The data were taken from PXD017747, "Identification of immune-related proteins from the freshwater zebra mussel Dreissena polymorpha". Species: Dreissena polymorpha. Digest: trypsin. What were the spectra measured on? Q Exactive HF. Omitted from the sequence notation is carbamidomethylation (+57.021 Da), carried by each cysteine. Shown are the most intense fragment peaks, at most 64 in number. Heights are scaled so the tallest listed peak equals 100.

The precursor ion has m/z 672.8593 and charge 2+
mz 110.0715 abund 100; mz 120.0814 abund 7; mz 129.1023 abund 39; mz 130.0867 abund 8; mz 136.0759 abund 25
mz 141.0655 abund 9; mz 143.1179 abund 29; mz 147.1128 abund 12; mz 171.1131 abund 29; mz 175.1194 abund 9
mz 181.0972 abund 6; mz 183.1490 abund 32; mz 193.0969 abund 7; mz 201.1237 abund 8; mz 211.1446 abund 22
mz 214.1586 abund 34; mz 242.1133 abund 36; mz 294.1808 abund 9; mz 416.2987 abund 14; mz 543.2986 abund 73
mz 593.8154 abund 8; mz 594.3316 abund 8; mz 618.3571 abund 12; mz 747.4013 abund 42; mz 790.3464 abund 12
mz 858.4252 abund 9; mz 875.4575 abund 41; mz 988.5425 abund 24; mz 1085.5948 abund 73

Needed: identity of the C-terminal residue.
Lysine (K)

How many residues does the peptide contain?
12 residues long.

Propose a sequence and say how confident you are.
GTTPLQESDRIK, probability 99%

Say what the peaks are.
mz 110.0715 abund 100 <n/a>; mz 120.0814 abund 7 <n/a>; mz 129.1023 abund 39 <y1-H2O>; mz 130.0867 abund 8 <y1-NH3>; mz 136.0759 abund 25 <n/a>
mz 141.0655 abund 9 <b2-H2O>; mz 143.1179 abund 29 <n/a>; mz 147.1128 abund 12 <y1>; mz 171.1131 abund 29 <n/a>; mz 175.1194 abund 9 <n/a>
mz 181.0972 abund 6 <n/a>; mz 183.1490 abund 32 <internal-PL-CO>; mz 193.0969 abund 7 <n/a>; mz 201.1237 abund 8 <n/a>; mz 211.1446 abund 22 <internal-PL>
mz 214.1586 abund 34 <n/a>; mz 242.1133 abund 36 <b3-H2O>; mz 294.1808 abund 9 <n/a>; mz 416.2987 abund 14 <y3>; mz 543.2986 abund 73 <y9^2>
mz 593.8154 abund 8 <n/a>; mz 594.3316 abund 8 <n/a>; mz 618.3571 abund 12 <y5>; mz 747.4013 abund 42 <y6>; mz 790.3464 abund 12 <n/a>
mz 858.4252 abund 9 <y7-NH3>; mz 875.4575 abund 41 <y7>; mz 988.5425 abund 24 <y8>; mz 1085.5948 abund 73 <y9>

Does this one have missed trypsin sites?
1 (after R10).